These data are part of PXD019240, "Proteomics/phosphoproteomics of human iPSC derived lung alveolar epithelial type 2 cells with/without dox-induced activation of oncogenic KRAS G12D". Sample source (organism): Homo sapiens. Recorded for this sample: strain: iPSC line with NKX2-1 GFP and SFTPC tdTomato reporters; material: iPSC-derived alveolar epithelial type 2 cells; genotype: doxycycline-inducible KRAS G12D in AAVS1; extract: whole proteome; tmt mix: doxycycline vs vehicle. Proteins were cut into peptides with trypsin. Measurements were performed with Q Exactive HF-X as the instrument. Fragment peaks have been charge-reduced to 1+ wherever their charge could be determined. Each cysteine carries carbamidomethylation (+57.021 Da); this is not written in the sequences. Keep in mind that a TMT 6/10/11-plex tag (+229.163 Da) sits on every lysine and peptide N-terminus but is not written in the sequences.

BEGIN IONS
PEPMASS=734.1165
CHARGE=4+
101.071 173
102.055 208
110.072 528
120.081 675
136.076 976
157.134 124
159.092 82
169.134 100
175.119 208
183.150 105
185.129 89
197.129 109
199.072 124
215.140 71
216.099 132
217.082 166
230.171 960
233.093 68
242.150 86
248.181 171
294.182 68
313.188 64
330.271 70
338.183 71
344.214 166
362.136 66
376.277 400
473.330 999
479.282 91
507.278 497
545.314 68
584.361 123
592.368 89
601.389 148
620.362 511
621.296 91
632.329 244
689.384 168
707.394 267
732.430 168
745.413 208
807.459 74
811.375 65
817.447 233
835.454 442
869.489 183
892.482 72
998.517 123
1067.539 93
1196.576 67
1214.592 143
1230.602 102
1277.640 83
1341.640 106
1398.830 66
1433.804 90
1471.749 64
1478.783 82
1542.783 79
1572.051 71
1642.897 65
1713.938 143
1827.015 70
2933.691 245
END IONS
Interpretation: NYISQYSEIAIQM(ox)MM(ox)HMQPK (35%); else NYISQYSEIAIQMM(ox)M(ox)HMQPK (35%); else NYISQYSEIAIQM(ox)M(ox)MHMQPK (30%)
Fragment ions (top candidate):
imm. Q	101.07
imm. E	102.06
imm. H	110.07
imm. Y	136.08
int(IA-CO)	157.13
int(IA)	185.13
int(SE-H2O)	199.07
int(SQ)	216.10
int(SE)	217.08
intact tag	230.17
int(IQ)	242.15
int(AIQ)	313.19
b1	344.21
y1	376.28
y2	473.33
a2	479.28
b2	507.28
y3-NH3	584.36
a3	592.37
y3	601.39
b3	620.36
b4-H2O	689.38
b4	707.39
y4	732.43
a5	807.46
b5-H2O	817.45
b5	835.45
y5	869.49
b6	998.52
b7-H2O	1067.54
b8-H2O	1196.58
b8	1214.59
y8-CH4SO	1230.60
y10-CH4SO	1471.75
y11-CH4SO	1542.78